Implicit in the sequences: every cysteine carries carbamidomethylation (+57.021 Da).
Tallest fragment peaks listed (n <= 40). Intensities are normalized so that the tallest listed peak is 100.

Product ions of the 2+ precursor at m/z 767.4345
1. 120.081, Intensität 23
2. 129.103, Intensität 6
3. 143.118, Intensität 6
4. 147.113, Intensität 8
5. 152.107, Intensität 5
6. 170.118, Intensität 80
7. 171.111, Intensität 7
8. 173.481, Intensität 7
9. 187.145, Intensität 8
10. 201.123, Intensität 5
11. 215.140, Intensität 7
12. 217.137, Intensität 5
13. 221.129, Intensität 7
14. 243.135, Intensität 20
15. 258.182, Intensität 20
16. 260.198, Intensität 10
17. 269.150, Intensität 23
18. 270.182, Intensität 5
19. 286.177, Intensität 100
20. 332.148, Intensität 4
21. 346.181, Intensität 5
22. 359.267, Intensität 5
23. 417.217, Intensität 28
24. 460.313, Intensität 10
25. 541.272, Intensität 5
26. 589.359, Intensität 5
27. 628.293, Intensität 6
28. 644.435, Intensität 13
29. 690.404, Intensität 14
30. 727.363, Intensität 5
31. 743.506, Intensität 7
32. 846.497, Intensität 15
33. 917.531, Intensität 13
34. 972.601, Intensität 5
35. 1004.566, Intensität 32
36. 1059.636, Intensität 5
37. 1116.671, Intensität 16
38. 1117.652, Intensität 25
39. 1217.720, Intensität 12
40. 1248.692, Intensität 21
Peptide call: AK(hib)MLSAGVTETVLK (0.90)
Modified residues: hydroxyisobutyrylation on K2; Formula: C67H120N16O22S; Calculated monoisotopic mass: 1532.8484 Da; Explained intensity: 58%; Backbone bonds with an ion: 11 of 13; Precursor neutral mass: 1532.854 Da; Order not fixed by the main ion series: A1-K2, G7-V8
Annotated peaks:
| m/z | ion |
|---|---|
| 129.103 | y1-H2O |
| 147.113 | y1 |
| 201.123 | int. LS |
| 258.182 | a2 |
| 260.198 | y2 |
| 269.150 | b2-NH3 |
| 286.177 | b2 |
| 332.148 | int. TET |
| 346.181 | int. K(hib)M |
| 359.267 | y3 |
| 417.217 | b3 |
| 460.313 | y4 |
| 589.359 | y5 |
| 690.404 | y6 |
| 846.497 | y8 |
| 917.531 | y9 |
| 1004.566 | y10 |
| 1117.652 | y11 |
| 1248.692 | y12 |

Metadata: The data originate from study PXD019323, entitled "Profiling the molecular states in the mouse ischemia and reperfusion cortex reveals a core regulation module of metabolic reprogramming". The sample analysed here came from Mus musculus. Protease used: trypsin. Fragmentation by HCD; spectra measured on Q Exactive Plus.